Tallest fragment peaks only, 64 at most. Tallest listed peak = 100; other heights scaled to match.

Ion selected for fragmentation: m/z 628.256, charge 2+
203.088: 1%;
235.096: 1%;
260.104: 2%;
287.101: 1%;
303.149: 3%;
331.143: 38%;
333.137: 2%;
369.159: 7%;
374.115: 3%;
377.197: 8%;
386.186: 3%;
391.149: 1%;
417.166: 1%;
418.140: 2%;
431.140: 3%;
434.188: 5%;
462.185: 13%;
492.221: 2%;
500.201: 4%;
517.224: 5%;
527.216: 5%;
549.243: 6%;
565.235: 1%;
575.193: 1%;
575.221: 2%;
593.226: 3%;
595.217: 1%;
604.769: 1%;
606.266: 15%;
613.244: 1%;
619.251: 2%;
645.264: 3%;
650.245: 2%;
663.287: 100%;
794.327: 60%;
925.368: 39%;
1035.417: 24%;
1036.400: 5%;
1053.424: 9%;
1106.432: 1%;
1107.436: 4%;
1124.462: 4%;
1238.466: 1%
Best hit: MAQMMGGGDMAR
Match confidence: very high
Modifications: none
Elemental formula: C47H82N16O16S4
Share of listed intensity explained: 89%
Organism: Caulobacter vibrioides
Fragment assignments: 260.10 int. QM, 287.10 int. GGGD, 303.15 a3, 331.14 b3, 377.20 y3, 391.15 int. QMM, 434.19 a4, 462.19 b4, 492.22 y4, 527.22 y10^2, 549.24 y5, 593.23 b5, 606.27 y6, 619.25 parent-H2O^2, 650.25 b6, 663.29 y7, 794.33 y8, 925.37 y9, 1035.42 y10-H2O, 1036.40 y10-NH3, 1053.42 y10, 1107.44 y11-NH3, 1124.46 y11

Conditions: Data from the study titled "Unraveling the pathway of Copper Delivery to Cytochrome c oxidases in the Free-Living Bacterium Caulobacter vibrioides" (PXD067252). The sample material stems from Caulobacter vibrioides NA1000. Conditions of this sample: strain: NA1000; material: whole cells. Digest: trypsin. Mass spectrometer used: timsTOF Pro.